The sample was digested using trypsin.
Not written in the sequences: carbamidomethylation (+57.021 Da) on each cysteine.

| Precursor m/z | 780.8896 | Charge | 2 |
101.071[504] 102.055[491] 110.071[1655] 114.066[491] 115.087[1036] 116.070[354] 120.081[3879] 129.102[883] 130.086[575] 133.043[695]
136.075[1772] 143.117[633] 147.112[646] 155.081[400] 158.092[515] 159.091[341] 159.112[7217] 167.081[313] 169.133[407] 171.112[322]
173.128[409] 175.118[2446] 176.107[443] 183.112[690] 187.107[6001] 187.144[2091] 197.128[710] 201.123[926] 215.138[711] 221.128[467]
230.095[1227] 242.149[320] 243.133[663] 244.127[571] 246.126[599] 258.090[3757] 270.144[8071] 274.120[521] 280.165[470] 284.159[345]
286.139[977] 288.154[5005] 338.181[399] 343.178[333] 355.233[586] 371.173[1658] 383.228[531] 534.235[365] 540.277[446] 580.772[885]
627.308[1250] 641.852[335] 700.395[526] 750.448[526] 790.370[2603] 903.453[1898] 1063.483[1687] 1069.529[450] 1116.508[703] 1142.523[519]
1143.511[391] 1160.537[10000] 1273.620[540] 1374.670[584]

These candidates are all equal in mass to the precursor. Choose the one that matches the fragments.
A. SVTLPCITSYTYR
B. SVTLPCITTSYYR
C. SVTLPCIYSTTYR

Answer: C (SVTLPCIYSTTYR). Matching the b and y ions to the spectrum gives 11 for A, 11 for B and 13 for C.

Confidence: firm, 99%
Labelled peaks:
133.043	imm C(cam)
136.075	imm Y
158.092	y1-NH3+
159.112	a2+
173.128	int VT-CO
175.118	y1+
183.112	int VT-H2O
187.107	b2+
187.144	int TL-CO
197.128	int TL-H2O
201.123	int VT
215.138	int TL
230.095	int PC-CO
246.126	int CI-CO
258.090	int PC
270.144	b3-H2O+
274.120	int CI
288.154	b3+
338.181	y2+
371.173	int LPC
383.228	b4-H2O+
534.235	int PCIY
540.277	y4+
580.772	y9++
627.308	y5+
790.370	y6+
903.453	y7+
1063.483	y8+
1142.523	y9-H2O+
1143.511	y9-NH3+
1160.537	y9+
1273.620	y10+
1374.670	y11+